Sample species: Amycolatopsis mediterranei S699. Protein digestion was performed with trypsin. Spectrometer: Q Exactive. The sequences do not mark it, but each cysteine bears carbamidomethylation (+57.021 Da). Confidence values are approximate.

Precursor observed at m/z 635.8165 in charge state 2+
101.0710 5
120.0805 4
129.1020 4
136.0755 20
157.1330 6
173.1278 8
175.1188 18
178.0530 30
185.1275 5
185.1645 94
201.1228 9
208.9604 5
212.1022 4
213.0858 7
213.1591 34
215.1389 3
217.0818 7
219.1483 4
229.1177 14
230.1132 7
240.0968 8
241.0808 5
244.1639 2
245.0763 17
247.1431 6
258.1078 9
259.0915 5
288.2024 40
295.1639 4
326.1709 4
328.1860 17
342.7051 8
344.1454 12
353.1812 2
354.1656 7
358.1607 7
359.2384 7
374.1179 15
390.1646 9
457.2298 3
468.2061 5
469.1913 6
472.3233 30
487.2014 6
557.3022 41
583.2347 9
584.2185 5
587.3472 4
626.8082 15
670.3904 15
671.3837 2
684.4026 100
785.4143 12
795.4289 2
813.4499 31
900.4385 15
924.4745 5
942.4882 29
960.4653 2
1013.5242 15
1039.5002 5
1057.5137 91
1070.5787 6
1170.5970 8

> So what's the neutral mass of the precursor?
Mass (neutral) 1269.618 Da, computed as (m/z − 1.00728) × 2.

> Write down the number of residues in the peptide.
11 residues long.

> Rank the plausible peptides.
QELDDLPGDLR (very high)

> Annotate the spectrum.
175.12 = y1, 288.20 = y2, 557.30 = y5, 670.39 = y6, 785.41 = y7, 900.44 = y8, 1013.52 = y9, 258.11 = b2, 240.10 = b2-H2O, 241.08 = b2-NH3, 353.18 = b3-H2O, 354.17 = b3-NH3, 468.21 = b4-H2O, 469.19 = b4-NH3, 583.23 = b5-H2O, 584.22 = b5-NH3, 101.07 = a1, 230.11 = a2, 626.81 = precursor-H2O++, 326.17 = internal DLP, 344.15 = internal LDD, 358.16 = internal ELD
Apparently also in the isolation window: VLDEEPDLALR [z=2] - 213.16 = b2, 328.19 = b3, 359.24 = y3, 457.23 = b4, 472.32 = y4, 587.35 = y5, 684.40 = y6, 813.45 = y7, 942.49 = y8, 1057.51 = y9, 1170.60 = y10